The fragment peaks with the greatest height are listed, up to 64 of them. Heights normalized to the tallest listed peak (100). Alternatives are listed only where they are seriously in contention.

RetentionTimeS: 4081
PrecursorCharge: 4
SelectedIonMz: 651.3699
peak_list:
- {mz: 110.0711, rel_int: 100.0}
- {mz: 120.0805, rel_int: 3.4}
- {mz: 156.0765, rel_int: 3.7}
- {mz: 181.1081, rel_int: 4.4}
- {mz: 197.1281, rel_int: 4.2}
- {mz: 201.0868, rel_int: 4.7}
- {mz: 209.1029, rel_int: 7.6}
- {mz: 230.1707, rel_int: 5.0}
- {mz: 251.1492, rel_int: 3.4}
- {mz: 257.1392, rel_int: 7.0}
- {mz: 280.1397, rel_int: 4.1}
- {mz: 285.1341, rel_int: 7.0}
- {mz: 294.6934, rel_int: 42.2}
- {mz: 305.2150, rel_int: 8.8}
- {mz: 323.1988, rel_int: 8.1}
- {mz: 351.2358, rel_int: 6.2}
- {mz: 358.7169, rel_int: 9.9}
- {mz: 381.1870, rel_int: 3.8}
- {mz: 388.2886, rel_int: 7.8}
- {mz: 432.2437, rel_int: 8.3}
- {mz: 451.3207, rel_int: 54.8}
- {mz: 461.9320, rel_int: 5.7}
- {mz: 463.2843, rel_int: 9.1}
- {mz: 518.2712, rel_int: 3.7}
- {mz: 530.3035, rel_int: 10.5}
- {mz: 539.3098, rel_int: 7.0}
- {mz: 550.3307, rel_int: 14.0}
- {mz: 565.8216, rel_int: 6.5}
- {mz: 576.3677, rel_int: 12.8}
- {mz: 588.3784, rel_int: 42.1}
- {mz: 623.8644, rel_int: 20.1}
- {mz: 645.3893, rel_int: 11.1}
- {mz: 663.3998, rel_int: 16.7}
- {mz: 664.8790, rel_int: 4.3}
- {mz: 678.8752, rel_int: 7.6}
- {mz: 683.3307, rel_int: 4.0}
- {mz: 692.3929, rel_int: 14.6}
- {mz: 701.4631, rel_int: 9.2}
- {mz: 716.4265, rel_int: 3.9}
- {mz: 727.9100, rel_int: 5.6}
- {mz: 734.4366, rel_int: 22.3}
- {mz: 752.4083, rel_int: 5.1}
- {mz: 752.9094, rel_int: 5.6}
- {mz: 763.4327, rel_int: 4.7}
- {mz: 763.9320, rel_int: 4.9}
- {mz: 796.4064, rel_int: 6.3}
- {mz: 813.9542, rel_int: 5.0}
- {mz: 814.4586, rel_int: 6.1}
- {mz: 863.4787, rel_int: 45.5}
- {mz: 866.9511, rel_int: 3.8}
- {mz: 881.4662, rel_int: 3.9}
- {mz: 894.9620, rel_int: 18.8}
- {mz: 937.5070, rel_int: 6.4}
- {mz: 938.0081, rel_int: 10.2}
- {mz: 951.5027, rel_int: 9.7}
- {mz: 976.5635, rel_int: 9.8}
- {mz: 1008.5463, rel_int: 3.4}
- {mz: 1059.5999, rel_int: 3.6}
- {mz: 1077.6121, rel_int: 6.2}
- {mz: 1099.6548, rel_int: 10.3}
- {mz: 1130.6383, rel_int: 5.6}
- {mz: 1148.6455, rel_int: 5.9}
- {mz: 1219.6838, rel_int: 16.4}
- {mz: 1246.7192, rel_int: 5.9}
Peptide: [+304.2071]-GTLSAELTAAHFGGGGGLLHK[+304.2071] (firm)
Modifications: a TMTpro tag on the N-terminus and a TMTpro tag on K21
Calculated monoisotopic mass: 2601.4524 Da
Precursor mass error: -0.7 ppm
Cleavages seen: 15 of 20
Protein match: Nucleolar protein 14 (NOP14, P78316)
Location: 154-174
Order taken from the database: G1-T2
Marked peaks:
110.07,imm(H)
451.32,y1
863.48,b6
294.69,y2^2
588.38,y2
734.44,b5
623.86,y10^2
894.96,b17^2
663.40,b4
1219.68,b10
692.39,y11^2
550.33,y9^2
576.37,b3
645.39,b4-H2O
1099.65,y9
976.56,b7
951.50,b18^2
701.46,y3
463.28,b2
305.22,tag ion
209.10,int. AH
678.88,b11^2
285.13,int. HF
257.14,int. HF-CO
351.24,y3^2
1077.61,b8
814.46,y14^2 iso1
1246.72,y10
1148.65,b9
461.93,y11^3
752.91,b12^2 iso1
1130.64,b9-H2O
727.91,y12^2
752.41,b12^2
813.95,y14^2
763.93,y13^2 iso1
763.43,y13^2
201.09,int. AE
181.11,int. AH-CO
280.14,int. AAH
716.43,b5-H2O
381.19,int. TAAH
1059.60,b8-H2O
120.08,imm(F)
251.15,int. LH

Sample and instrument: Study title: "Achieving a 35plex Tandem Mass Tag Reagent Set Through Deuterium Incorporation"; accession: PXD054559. The sample under study is from Homo sapiens. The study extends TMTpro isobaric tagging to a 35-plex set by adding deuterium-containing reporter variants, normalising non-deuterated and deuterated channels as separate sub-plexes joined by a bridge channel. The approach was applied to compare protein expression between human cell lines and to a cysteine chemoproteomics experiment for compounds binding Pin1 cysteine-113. Proteolysis: trypsin. Method used for fragmentation: HCD.